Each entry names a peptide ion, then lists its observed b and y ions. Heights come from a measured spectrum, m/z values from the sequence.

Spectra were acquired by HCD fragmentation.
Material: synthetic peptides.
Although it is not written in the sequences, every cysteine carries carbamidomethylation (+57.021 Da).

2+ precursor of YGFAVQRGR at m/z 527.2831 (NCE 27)
175.119	73	y1
221.092	73	b2
232.140	47	y2
343.706	30	y6(2+)
368.160	100	b3
388.242	8	y3
417.241	84	y7(2+)
439.198	66	b4
445.751	67	y8(2+)
516.300	37	y4
538.266	23	b5
615.369	31	y5
686.406	25	y6
822.426	14	b7
879.447	41	b8
890.495	11	y8

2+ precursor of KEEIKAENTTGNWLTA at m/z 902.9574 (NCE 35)
191.103	100	y2
258.145	44	b2
304.187	11	y3
387.187	55	b3
500.271	91	b4
601.307	17	b11(2+)
628.366	65	b5
658.328	83	b12(2+)
699.404	42	b6
751.368	51	b13(2+)
828.446	36	b7
942.489	39	b8
1043.537	25	b9
1144.584	19	b10
1315.649	57	b12

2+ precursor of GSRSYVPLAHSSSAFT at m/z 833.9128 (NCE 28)
120.066	3	y1
267.134	9	y2
301.162	4	b3
534.783	46	b10(2+)
551.257	8	b5
578.299	40	b11(2+)
599.267	6	y6
621.815	18	b12(2+)
650.326	90	b6
665.331	48	b13(2+)
700.849	80	b14(2+)
736.326	30	y7
774.384	100	b15(2+)
807.363	17	y8
860.462	24	b8
931.500	69	b9
1017.500	53	y10
1068.558	35	b10
1116.568	5	y11
1155.591	6	b11

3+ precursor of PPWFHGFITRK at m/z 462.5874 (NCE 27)
147.113	12	y1
195.113	4	b2
259.176	4	y4(2+)
333.163	24	b5(2+)
361.221	11	y6(2+)
361.674	16	b6(2+)
404.262	10	y3
429.751	8	y7(2+)
491.750	3	b8(2+)
503.285	7	y8(2+)
517.346	17	y4
528.261	7	b4
596.325	15	y9(2+)
620.325	4	b10(2+)
644.851	100	y10(2+)
664.414	7	y5
665.319	7	b5
721.436	20	y6
858.494	4	y7
1005.563	3	y8

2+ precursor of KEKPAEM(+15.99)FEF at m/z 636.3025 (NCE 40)
166.086	100	y1
258.145	24	b2
386.240	28	b3
415.707	11	b7(2+)
554.330	7	b5
683.372	15	b6
830.408	15	b7

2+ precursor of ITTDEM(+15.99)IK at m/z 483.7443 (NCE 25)
147.113	3	y1
215.139	40	b2
260.197	1	y2
376.678	5	y6(2+)
407.232	2	y3
427.202	6	y7(2+)
431.214	1	b4
536.275	6	y4
651.302	12	y5
752.349	100	y6
820.376	1	b7
853.397	50	y7

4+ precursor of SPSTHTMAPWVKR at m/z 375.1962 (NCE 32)
152.111	1	y2(2+)
175.119	59	y1
185.092	14	b2
201.645	8	y3(2+)
294.684	5	y4(2+)
303.214	55	y2
343.211	96	y5(2+)
375.871	15	y9(3+)
378.729	18	y6(2+)
402.282	100	y3
409.554	4	y10(3+)
438.564	11	y11(3+)
444.250	5	y7(2+)
494.773	9	y8(2+)
563.303	7	y9(2+)
588.362	88	y4
657.343	2	y11(2+)
685.414	95	y5
756.452	31	y6
813.356	2	b8
887.492	13	y7
988.540	12	y8

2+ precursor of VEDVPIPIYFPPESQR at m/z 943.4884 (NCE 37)
175.119	7	y1
229.118	19	b2
344.145	82	b3
390.210	14	y3
616.305	5	y5
713.358	62	y6
860.426	30	y7
1023.489	39	y8
1136.573	6	y9
1233.626	100	y10
1346.710	8	y11
1443.763	50	y12